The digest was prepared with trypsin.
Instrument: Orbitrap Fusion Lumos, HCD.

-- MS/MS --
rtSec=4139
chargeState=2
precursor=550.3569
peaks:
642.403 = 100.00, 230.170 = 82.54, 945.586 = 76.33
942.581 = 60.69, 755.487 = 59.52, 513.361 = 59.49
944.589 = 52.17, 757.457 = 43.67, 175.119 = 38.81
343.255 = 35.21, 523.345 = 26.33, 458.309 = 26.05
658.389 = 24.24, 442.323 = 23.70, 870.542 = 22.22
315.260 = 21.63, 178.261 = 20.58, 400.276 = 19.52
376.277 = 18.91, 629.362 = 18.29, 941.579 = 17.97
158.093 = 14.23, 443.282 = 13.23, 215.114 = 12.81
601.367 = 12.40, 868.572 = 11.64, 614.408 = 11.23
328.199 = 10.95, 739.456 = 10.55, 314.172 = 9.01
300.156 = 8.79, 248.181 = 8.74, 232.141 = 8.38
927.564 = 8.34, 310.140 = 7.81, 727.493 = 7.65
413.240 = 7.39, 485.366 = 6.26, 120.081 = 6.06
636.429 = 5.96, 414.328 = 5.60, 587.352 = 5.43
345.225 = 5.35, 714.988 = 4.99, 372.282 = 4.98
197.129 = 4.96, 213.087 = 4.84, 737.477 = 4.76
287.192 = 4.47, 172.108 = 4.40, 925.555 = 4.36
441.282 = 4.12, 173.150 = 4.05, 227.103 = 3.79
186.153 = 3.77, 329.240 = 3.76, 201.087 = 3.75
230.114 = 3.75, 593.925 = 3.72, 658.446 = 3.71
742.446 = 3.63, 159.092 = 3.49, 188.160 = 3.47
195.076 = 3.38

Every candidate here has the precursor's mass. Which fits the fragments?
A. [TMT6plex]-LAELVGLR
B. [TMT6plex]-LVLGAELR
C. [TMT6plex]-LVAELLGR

Option C: [TMT6plex]-LVAELLGR. The matched b and y ions number 5 for A, 5 for B and 13 for C.

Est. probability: 99%
Ions assigned:
y1-NH3 158.093
y1 175.119
int(AE) 201.087
y2-NH3 215.114
cleaved tag 230.170
y2 232.141
int(VAE) 300.156
int(AEL) 314.172
a1 315.260
y3-NH3 328.199
b1 343.255
y3 345.225
int(VAEL) 413.240
a2 414.328
y4-NH3 441.282
b2 442.323
y4 458.309
a3 485.366
b3 513.361
y5 587.352
a4 614.408
b4 642.403
y6 658.389
a5 727.493
b5-H2O 737.477
b5 755.487
y7 757.457
b6 868.572